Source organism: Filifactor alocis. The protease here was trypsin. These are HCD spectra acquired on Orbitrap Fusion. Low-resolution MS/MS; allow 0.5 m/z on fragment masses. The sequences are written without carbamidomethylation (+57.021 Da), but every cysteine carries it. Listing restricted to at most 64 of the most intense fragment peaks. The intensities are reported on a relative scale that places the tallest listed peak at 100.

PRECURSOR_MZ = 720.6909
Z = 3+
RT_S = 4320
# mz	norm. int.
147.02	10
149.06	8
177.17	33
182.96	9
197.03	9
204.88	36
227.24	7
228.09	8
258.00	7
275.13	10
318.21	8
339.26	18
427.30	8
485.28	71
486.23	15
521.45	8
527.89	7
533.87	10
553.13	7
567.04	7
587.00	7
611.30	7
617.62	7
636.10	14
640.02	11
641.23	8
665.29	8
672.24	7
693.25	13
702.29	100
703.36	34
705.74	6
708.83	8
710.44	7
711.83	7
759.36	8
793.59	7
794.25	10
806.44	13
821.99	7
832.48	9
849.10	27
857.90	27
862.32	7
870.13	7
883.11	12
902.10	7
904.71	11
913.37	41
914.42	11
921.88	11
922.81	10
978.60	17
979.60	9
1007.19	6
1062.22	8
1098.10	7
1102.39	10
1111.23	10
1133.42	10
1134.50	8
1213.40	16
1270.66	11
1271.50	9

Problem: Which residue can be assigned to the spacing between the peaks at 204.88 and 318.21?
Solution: Peak-to-peak difference 113.33; matches leucine or isoleucine (L/I), residue mass 113.08.

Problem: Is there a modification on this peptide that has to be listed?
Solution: Modifications to report: none.

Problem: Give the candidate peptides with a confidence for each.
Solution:
1) GFLQQNAMHADDTFVPLQK | 0.99

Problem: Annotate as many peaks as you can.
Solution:
mz,ion
485.28,y4
913.37,y16-H2O^2+ or y16-NH3^2+
204.88,b2
177.17,a2
857.90,y15^2+
849.10,y15-H2O^2+
978.60,y17^2+
1213.40,b11
486.23,y4 13C
636.10,y11^2+
921.88,y16^2+
1270.66,y11
275.13,y2
1133.42,y10
147.02,y1
794.25,y14^2+
1271.50,y11 13C
832.48,y7
1134.50,y10 13C
318.21,b3
759.36,b7

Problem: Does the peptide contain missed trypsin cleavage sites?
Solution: None present.